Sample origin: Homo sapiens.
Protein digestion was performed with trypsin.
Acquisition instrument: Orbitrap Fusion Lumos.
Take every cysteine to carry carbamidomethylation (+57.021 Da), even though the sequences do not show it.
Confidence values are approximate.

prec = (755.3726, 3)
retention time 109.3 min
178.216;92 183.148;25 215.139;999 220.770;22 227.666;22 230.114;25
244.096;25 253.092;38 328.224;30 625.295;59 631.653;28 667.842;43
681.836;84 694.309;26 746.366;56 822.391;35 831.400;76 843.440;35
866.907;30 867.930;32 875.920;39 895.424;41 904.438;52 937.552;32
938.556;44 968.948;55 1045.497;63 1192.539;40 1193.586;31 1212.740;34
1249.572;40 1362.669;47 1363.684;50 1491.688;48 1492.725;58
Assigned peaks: 215.14 -> y2 | 230.11 -> internal-TAG | 328.22 -> y3 | 625.30 -> b11++ | 681.84 -> b12++ | 746.37 -> b13++ | 831.40 -> b15-H2O++ | 843.44 -> b7 | 866.91 -> b16-H2O++ | 875.92 -> b16++ | 895.42 -> b17-H2O++ | 904.44 -> b17++ | 968.95 -> b18++ | 1045.50 -> b9 | 1249.57 -> b11 | 1362.67 -> b12 | 1363.68 -> b12 M+1 | 1491.69 -> b13
Possible identities: {"KTFSHELSDFGLESTAGEIPV": "very likely"}
Modifications: none
Elemental formula: C101H154N24O35
Mass error: -2.1 ppm
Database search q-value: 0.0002
Protein's organism: Homo sapiens
Precursor neutral mass: 2263.096 Da
Cleavage: one end was not made by the enzyme
Residues whose order the peaks leave open: K1-L7, S8-D9, F10-G11, S14-A16, P20-V21